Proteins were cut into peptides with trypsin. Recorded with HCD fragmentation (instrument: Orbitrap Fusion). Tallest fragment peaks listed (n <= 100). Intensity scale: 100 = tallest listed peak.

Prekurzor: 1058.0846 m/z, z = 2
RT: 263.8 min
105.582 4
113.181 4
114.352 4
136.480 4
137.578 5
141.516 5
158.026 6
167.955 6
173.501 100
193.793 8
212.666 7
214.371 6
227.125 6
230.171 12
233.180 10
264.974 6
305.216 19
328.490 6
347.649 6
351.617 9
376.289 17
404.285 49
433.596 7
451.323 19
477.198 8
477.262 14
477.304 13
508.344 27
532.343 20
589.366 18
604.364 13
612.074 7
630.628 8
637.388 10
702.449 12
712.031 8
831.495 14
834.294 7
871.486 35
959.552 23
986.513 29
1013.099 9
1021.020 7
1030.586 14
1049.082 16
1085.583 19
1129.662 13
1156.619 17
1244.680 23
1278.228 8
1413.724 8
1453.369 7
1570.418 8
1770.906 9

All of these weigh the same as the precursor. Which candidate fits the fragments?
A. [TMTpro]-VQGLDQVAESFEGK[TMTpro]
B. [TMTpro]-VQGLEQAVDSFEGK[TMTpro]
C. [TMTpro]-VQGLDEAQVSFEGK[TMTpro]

B ([TMTpro]-VQGLEQAVDSFEGK[TMTpro]). Matched b and y ion counts: 10 for A, 17 for B and 10 for C.

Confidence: 0.99
Interpreted peaks:
- y1, 451.323
- y2, 508.344
- y3, 637.388
- y5, 871.486
- y6, 986.513
- y7, 1085.583
- y8, 1156.619
- y10, 1413.724
- b1, 404.285
- b2, 532.343
- b3, 589.366
- b4, 702.449
- b5, 831.495
- b6, 959.552
- b7, 1030.586
- b8, 1129.662
- b9, 1244.680
- a1, 376.289
- prec-H2O²⁺, 1049.082
- intact tag, 305.216